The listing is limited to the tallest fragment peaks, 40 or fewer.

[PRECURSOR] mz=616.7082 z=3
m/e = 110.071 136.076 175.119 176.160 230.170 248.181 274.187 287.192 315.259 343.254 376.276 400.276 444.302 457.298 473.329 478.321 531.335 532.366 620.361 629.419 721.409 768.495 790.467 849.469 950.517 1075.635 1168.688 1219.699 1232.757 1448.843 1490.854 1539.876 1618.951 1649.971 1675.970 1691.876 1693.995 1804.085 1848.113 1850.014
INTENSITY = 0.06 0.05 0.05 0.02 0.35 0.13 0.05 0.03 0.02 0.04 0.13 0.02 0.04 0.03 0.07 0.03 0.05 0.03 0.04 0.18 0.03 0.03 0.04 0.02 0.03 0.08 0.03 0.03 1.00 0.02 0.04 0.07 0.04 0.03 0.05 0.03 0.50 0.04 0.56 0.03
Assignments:
136.076 Y immonium
230.170 cleaved tag
287.192 b1
376.276 y1
400.276 b2
457.298 b3
532.366 y3
620.361 b4
629.419 y4
721.409 b5
768.495 y5-NH3
849.469 b6
950.517 b7
1219.699 b9
1448.843 y11
1848.113 precursor
Top candidate: [TMT6plex]-GLGYTQTLRPGVK[TMT6plex] (prob. 0.99)
Molecular formula: C78[13C]8H144N20[15N]2O22; Calculated monoisotopic mass: 1847.1035 Da; Matched intensity: 38%; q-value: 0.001; Protein: Non-selective voltage-gated ion channel VDAC3 (VDAC3, Q9Y277); Taxon: Homo sapiens; Peptide ends: one end was not made by the enzyme; Stretches of unproven order: L8-R9, G11-V12

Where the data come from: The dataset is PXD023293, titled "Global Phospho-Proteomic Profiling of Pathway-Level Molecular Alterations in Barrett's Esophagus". This sample is of Homo sapiens origin. Recorded for this sample: material: esophageal biopsy; multiplexed: Barrett's esophagus, paired adjacent normal and non-Barrett's control biopsies. Enzyme used for proteolysis: trypsin. Acquisition instrument: Q Exactive HF-X. Fragment peaks have been charge-reduced to 1+ wherever their charge could be determined.